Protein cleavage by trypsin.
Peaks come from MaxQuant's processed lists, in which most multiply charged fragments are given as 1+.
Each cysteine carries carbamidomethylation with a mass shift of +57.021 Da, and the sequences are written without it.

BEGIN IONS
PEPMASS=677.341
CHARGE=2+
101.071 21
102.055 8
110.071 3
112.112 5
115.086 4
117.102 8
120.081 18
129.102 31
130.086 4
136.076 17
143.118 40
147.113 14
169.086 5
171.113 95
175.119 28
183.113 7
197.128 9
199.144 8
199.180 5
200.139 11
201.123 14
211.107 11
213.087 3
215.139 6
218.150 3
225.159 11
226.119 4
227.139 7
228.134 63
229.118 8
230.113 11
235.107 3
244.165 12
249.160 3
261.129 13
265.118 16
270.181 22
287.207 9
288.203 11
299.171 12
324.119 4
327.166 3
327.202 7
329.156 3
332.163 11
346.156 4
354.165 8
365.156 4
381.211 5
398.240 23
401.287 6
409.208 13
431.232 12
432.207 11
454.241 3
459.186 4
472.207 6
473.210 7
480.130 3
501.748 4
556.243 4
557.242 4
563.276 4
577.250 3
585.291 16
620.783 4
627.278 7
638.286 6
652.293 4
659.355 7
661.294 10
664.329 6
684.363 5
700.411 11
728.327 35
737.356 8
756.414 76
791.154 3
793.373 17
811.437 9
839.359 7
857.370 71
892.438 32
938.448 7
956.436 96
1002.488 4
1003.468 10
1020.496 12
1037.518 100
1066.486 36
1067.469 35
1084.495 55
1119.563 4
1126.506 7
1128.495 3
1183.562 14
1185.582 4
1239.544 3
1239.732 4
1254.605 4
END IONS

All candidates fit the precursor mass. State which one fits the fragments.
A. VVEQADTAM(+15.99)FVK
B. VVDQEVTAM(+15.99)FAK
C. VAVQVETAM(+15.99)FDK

C - VAVQVETAM(+15.99)FDK. b and y ion matches: 3 for A, 4 for B and 13 for C.

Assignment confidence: firm, 99%
Peak assignments: y8 (956.436), b2 (171.113), y7 (857.370), int(VQ) (228.134), y9 (1084.495), a2 (143.118), y9-H2O (1066.486), y6 (728.327), y9-NH3 (1067.469), y8-CH4SO (892.438), y1-H2O (129.102), b4 (398.240), b3 (270.181), imm Q (101.071), imm F (120.081), y7-CH4SO (793.373), y10 (1183.562), y1 (147.113), int(VE-CO) (201.123), y3 (409.208), int(AVQ) (299.171), y9-CH4SO (1020.496), int(VE-H2O) (211.107), int(VQ-CO) (200.139), imm E (102.055), int(VE) (229.118), y5 (627.278), int(VQV) (327.202), y7-H2O (839.359), y6-CH4SO (664.329), b4-NH3 (381.211), y10-CH4SO (1119.563), y11 (1254.605), y1-NH3 (130.086), y4 (556.243)